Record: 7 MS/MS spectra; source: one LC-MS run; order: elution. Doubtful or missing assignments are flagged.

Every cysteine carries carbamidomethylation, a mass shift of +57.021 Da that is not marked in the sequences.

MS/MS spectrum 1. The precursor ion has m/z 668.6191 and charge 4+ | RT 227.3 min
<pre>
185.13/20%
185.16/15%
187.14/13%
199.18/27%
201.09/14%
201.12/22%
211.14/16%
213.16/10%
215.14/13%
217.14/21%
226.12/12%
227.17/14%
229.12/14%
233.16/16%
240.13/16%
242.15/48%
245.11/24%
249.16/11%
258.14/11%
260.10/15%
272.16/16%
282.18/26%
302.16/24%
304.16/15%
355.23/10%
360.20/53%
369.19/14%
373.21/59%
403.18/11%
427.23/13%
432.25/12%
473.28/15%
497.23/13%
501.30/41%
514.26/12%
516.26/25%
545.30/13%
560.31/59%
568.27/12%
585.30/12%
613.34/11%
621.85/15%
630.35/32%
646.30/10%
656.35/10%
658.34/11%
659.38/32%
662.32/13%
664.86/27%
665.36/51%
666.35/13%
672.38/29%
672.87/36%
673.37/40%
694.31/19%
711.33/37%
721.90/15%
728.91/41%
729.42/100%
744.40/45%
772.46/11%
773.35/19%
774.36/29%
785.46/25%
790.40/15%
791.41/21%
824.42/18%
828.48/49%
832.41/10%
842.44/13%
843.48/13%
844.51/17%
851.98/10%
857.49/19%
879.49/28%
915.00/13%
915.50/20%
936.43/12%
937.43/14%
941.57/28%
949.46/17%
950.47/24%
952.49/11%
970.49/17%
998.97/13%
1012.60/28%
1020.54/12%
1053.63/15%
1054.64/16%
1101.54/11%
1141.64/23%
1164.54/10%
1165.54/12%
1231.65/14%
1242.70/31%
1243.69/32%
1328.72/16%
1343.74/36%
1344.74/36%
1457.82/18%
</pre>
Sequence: SAIQNAGSIAGMILTTEALVVEKPEK via the M+1 peak, probability 0.99
Backbone bonds with an ion: 18 of 25 | Order not fixed by the main ion series: S1-I3, Q4-N5, G7-I9, P24-K26
Interpreted peaks:
y3: 373.21
y4: 501.30
y5: 630.35
y6: 729.42
y7: 828.48
y8: 941.57
y9: 1012.60
y10: 1141.64
y11: 1242.70
y11^2+: 621.85
y12: 1343.74
y12^2+: 672.38
y13^2+: 728.91
y14^2+: 785.46
y16^2+: 879.49
y17^2+: 915.00
b3: 272.16
b5: 514.26
b6: 585.30
b9: 842.44
b11: 970.49
b12: 1101.54
y2-H2O: 258.14
y4-H2O^2+: 242.15
y11-NH3^2+: 613.34
b5-NH3: 497.23
b6-NH3: 568.27
b8-H2O: 711.33
b9-H2O: 824.42
b11-H2O: 952.49
internal-AGM: 260.10
internal-TTEA: 403.18
internal-AIQN: 427.23
y12^2+ iso1: 672.87
y12^2+ iso2: 673.37
y17^2+ iso1: 915.50
y11 iso1: 1243.69
y12 iso1: 1344.74

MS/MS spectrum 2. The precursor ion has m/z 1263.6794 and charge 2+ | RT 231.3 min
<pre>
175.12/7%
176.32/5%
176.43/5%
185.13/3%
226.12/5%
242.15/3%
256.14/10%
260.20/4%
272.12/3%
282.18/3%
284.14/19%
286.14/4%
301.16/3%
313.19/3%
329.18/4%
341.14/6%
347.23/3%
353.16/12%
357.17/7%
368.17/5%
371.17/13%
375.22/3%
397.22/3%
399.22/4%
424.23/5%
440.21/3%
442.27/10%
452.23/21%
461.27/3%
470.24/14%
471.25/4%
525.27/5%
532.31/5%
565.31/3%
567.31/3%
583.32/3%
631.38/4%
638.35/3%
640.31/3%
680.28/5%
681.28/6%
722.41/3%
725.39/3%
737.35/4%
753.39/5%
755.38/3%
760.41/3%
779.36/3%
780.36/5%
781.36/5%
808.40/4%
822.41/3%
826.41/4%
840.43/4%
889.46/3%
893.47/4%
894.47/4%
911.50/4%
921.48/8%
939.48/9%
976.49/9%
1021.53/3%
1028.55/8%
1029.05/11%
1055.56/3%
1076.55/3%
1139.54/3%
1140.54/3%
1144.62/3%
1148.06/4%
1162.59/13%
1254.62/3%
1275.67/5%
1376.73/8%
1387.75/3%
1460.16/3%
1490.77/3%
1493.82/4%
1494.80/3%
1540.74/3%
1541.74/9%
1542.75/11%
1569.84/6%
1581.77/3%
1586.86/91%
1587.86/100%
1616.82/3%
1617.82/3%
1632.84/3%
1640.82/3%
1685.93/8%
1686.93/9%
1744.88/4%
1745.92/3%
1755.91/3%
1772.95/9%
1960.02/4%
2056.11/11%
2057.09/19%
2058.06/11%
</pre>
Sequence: LAN(deam)GLPWSVPITLSVSEEVANSLK via the M+1 peak, probability 0.90
Backbone bonds with an ion: 18 of 23 | Order not fixed by the main ion series: L1-A2, N3-G4, P10-I11, S14-V15, L23-K24
Interpreted peaks:
y2: 260.20
y3: 347.23
y4: 461.27
y5: 532.31
y6: 631.38
y7: 760.41
y8: 889.46
y9: 976.49
y11: 1162.59
y12: 1275.67
y12^2+: 638.35
y13: 1376.73
y15: 1586.86
y16: 1685.93
y17: 1772.95
y19: 2056.11
y19^2+: 1028.55
b2: 185.13
b4: 357.17
b6: 567.31
b7: 753.39
b8: 840.43
b9: 939.48
y15-NH3: 1569.84
y17-NH3: 1755.91
b8-H2O: 822.41
b9-H2O: 921.48
a4: 329.18
a7: 725.39
a9: 911.50
internal-N(deam)GL: 286.14
internal-PWS-H2O: 353.16
internal-PWS: 371.17
internal-LPW: 397.22
internal-PWSV: 470.24
y19^2+ iso1: 1029.05
y15 iso1: 1587.86
y16 iso1: 1686.93

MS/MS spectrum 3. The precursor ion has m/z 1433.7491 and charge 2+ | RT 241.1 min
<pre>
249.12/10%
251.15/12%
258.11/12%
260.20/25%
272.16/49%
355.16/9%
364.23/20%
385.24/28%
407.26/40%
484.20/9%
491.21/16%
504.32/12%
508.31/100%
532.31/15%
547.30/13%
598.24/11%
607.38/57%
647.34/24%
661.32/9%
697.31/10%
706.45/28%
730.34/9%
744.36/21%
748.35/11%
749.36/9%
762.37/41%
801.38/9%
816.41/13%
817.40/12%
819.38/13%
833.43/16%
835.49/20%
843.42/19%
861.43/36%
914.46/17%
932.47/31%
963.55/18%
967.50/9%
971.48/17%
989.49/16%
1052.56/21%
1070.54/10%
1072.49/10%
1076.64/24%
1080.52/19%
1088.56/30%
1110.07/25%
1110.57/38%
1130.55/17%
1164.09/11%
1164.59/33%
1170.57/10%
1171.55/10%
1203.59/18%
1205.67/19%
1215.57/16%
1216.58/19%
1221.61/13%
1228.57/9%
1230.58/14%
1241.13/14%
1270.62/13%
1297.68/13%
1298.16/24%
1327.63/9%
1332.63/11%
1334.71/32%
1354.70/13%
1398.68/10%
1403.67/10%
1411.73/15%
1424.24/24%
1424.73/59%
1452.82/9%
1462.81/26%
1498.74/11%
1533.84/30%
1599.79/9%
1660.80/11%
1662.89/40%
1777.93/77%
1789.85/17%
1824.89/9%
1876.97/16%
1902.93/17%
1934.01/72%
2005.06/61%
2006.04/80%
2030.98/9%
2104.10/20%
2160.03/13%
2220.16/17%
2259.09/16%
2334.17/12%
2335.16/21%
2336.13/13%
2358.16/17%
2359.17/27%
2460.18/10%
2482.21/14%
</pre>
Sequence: TGVVFDDVAGIEEAKEELQEVVTFLK via the M+1 peak, probability 0.98
Backbone bonds with an ion: 13 of 25 | Order not fixed by the main ion series: T1-E12, L25-K26
Interpreted peaks:
y2: 260.20
y3: 407.26
y4: 508.31
y5: 607.38
y6: 706.45
y7: 835.49
y8: 963.55
y9: 1076.64
y10: 1205.67
y11: 1334.71
y12: 1462.81
y13: 1533.84
y14: 1662.89
b12: 1203.59
b13: 1332.63
b14: 1403.67
b16: 1660.80
b17: 1789.85
b18: 1902.93
b19: 2030.98
b20: 2160.03
b20^2+: 1080.52
b21: 2259.09
b22: 2358.16
b22-H2O^2+: 1170.57
b23-NH3^2+: 1221.61
parent-H2O^2+: 1424.24
parent-NH3^2+: 1424.73
b22 iso1: 2359.17

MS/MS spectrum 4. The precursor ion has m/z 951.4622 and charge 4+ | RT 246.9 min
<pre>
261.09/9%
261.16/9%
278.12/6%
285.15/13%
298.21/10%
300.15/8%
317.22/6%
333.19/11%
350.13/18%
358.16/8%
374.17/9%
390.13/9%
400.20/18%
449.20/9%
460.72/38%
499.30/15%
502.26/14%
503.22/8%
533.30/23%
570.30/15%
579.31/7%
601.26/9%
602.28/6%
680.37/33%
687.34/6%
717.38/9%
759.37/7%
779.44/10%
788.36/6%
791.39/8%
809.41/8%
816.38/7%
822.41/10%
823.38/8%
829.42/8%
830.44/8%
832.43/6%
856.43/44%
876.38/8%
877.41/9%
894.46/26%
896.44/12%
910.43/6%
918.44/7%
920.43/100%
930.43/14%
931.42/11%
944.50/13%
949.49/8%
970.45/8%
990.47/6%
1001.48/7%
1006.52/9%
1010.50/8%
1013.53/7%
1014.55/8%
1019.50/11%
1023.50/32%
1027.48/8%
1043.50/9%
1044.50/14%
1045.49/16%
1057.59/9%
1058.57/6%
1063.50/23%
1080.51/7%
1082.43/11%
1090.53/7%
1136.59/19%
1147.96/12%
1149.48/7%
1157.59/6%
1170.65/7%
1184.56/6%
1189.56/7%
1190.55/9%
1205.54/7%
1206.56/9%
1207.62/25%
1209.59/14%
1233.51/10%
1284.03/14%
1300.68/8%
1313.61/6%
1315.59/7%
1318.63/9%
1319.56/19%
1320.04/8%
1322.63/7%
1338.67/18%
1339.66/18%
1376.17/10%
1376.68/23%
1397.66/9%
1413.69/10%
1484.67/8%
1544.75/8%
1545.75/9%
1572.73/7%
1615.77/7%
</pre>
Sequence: no peptide assigned

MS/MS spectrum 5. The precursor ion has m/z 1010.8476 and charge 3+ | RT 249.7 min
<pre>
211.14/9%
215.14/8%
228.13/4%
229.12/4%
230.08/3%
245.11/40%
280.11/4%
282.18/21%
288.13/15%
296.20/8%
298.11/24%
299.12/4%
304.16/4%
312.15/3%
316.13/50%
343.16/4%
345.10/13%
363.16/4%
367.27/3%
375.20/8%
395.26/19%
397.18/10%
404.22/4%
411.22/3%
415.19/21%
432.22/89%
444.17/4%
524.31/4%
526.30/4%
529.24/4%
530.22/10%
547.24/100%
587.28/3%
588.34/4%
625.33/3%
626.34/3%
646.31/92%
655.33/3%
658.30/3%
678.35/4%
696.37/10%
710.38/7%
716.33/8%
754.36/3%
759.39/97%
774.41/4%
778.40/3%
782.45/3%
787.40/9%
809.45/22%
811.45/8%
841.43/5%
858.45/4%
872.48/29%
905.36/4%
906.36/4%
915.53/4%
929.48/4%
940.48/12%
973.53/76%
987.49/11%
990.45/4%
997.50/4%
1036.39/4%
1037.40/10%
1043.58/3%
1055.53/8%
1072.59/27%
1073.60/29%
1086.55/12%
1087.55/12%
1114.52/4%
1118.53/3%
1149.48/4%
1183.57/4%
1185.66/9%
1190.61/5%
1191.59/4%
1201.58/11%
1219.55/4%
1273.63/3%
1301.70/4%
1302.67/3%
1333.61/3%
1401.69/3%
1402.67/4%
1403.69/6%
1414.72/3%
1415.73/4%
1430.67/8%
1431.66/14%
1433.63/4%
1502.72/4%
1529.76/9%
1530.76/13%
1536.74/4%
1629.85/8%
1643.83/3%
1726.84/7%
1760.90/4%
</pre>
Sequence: EWVPIALMGGFAEVDNDLVTILVN(deam)GAER via the M+1 peak, probability 0.85
Backbone bonds with an ion: 19 of 27 | Order not fixed by the main ion series: E1-W2, P4-I5, G10-E13, D15-D17, E27-R28
Interpreted peaks:
y2: 304.16
y3: 375.20
y4: 432.22
y5: 547.24
y6: 646.31
y7: 759.39
y8: 872.48
y9: 973.53
y10: 1072.59
y11: 1185.66
y14: 1529.76
b2: 316.13
b3: 415.19
b5: 625.33
b6: 696.37
b7: 809.45
b8: 940.48
b9: 997.50
b13: 1401.69
y5-H2O: 529.24
y5-NH3: 530.22
b2-H2O: 298.11
b3-H2O: 397.18
b6-H2O: 678.35
a2: 288.13
internal-PI: 211.14
internal-TI: 215.14
internal-EV: 229.12
internal-DN: 230.08
internal-PIA: 282.18
internal-NDL: 343.16
internal-DND: 345.10
internal-PIAL: 395.26
internal-VDND: 444.17
internal-PIALM: 526.30
b5 iso1: 626.34
y10 iso1: 1073.60
y14 iso1: 1530.76

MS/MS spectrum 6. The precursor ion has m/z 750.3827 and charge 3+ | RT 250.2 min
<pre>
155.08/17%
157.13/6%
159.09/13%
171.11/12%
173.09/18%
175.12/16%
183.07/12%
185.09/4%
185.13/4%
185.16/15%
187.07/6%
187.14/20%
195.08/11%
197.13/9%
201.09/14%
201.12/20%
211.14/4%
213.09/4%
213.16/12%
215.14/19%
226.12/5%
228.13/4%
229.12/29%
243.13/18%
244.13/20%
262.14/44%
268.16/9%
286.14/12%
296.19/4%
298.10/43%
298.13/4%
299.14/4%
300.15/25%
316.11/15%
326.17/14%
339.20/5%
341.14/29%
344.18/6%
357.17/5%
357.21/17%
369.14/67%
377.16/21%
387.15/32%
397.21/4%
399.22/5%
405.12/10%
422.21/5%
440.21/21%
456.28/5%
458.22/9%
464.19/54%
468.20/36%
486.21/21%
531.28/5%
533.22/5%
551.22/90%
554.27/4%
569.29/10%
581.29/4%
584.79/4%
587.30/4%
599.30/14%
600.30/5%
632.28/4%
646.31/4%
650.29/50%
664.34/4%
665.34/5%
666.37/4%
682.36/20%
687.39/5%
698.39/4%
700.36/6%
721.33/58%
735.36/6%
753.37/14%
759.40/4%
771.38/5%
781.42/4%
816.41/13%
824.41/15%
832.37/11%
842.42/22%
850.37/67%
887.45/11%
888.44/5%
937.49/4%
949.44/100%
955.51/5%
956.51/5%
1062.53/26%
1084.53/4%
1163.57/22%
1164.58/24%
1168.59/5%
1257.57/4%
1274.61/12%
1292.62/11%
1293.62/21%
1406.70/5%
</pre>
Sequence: EADAVLTAALETIVEAVSSDDK via the M+2 peak, probability 0.99
Backbone bonds with an ion: 17 of 21 | Order not fixed by the main ion series: E1-A2, V5-L6, T7-A8, D21-K22
Interpreted peaks:
y2: 262.14
y3: 377.16
y4: 464.19
y5: 551.22
y6: 650.29
y7: 721.33
y8: 850.37
y9: 949.44
y10: 1062.53
y11: 1163.57
y12: 1292.62
b2: 201.09
b3: 316.11
b4: 387.15
b6: 599.30
b8: 771.38
b9: 842.42
b10: 955.51
b11: 1084.53
y2-H2O: 244.13
y5-H2O: 533.22
y6-H2O: 632.28
y8-H2O: 832.37
y12-H2O: 1274.61
b2-H2O: 183.07
b3-H2O: 298.10
b4-H2O: 369.14
b5-H2O: 468.20
b6-H2O: 581.29
b8-H2O: 753.37
b9-H2O: 824.41
b10-H2O: 937.49
a2: 173.09
internal-AL-CO: 157.13
internal-AV: 171.11
internal-AL: 185.13
internal-VL-CO: 185.16
internal-AD: 187.07
internal-LT-CO: 187.14
internal-LT-H2O: 197.13
internal-VE-CO: 201.12
internal-VL: 213.16
internal-LT: 215.14
internal-VE: 229.12
internal-LE: 243.13
internal-DAV: 286.14
internal-VEA: 300.15
internal-LET-H2O: 326.17
internal-LET: 344.18
internal-ADAV: 357.17
internal-LTAA: 357.21
internal-DAVL: 399.22
internal-SSDD: 405.12
b10 iso1: 956.51
y11 iso1: 1164.58
y12 iso1: 1293.62

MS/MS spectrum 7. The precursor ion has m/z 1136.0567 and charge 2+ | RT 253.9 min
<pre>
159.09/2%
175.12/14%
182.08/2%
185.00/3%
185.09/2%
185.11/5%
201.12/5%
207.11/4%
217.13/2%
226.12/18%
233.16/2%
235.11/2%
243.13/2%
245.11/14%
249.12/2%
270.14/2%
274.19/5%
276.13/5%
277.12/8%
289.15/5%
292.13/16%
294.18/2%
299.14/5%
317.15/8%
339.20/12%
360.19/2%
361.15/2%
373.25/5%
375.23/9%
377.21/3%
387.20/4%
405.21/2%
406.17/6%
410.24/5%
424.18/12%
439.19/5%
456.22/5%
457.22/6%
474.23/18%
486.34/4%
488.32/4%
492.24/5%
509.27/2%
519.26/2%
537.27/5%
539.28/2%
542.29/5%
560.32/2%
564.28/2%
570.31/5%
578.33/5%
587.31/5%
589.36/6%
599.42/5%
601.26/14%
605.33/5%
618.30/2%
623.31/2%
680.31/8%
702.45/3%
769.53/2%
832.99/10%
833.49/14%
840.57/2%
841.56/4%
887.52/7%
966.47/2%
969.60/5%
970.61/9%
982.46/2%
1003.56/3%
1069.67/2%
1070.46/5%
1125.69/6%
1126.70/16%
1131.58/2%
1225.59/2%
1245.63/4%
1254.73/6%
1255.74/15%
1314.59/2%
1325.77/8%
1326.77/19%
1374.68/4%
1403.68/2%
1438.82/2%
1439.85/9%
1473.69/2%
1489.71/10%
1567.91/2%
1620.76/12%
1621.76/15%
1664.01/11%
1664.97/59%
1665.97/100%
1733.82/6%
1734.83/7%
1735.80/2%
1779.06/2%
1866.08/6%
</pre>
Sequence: EFFILMDENEDGQLTLSIR via the M+1 peak, probability 0.99
Backbone bonds with an ion: 14 of 18 | Order not fixed by the main ion series: E1-F2, E10-D11, G12-Q13, S17-I18
Interpreted peaks:
y1: 175.12
y3: 375.23
y4: 488.32
y5: 589.36
y6: 702.45
y8: 887.52
y10: 1131.58
y11: 1245.63
y11^2+: 623.31
y12: 1374.68
y13: 1489.71
y14: 1620.76
y15: 1733.82
b2: 277.12
b3: 424.18
b4: 537.27
b3-H2O: 406.17
b4-H2O: 519.26
a2: 249.12
a4: 509.27
y14 iso1: 1621.76
y15 iso1: 1734.83

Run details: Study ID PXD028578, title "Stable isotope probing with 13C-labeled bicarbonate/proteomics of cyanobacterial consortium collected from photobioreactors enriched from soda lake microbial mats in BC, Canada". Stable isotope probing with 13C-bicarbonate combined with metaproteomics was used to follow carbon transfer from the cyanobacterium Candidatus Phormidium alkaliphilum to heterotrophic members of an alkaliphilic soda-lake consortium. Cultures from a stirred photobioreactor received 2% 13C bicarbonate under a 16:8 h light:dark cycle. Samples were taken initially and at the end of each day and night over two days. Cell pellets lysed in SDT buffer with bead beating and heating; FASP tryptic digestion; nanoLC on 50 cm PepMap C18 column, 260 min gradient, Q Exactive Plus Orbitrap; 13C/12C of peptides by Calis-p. Conditions of this sample: organism: cyanobacterial consortium (Candidatus Phormidium alkaliphilum with heterotrophic bacteria); material: cell pellet; treatment: 13C-bicarbonate (2% 13C); setting: stirred photobioreactor, 16:8 h light:dark. Digestion of the proteins employed trypsin. Tandem mass spectra were obtained by HCD.